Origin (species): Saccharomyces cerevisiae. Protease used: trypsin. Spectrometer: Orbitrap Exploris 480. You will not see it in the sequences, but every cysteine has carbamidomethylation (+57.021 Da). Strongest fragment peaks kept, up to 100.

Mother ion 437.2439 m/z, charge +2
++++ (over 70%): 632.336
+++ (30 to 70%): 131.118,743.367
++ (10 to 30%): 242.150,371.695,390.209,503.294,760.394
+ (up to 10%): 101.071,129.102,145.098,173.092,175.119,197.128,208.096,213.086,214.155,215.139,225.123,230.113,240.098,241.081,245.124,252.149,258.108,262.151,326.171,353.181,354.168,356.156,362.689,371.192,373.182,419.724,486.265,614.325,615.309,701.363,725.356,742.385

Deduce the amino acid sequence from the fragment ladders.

Neutral mass 872.473 Da (precursor m/z 437.2439, 2+).

y series read C-terminus first; origin at water plus a proton (19.018):
y1 175.119: +156.101 = R
y2 262.151: +87.032 = S
y3 390.209: +128.058 = Q
y4 503.294: +113.085 = L/I
y5 632.336: +129.042 = E
y6 760.394: +128.058 = Q
Final y -> MH+: 113.09 = L/I

b series, read from the N-terminus, starting from a proton (1.007):
b2 242.150: +241.143 = possibly L/I + Q (order not shown)
b3 371.192: +129.042 = E

The peptide comes out as LQEIQSR, calculated mass 872.472 Da. These steps cannot tell L from I.

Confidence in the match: 0.99
Peaks accounted for:
  632.34 y5
  743.37 y6-NH3
  760.39 y6
  503.29 y4
  371.70 y6-H2O++
  242.15 b2
  390.21 y3
  225.12 b2-NH3
  262.15 y2
  614.33 y5-H2O
  371.19 b3
  373.18 y3-NH3
  175.12 y1
  101.07 imm(Q)
  258.11 QE internal
  252.15 y4++
  615.31 y5-NH3
  214.16 a2
  354.17 b3-NH3
  742.39 y6-H2O
  353.18 b3-H2O
  245.12 y2-NH3
  486.27 y4-NH3
  230.11 QE-CO internal
  240.10 QE-H2O internal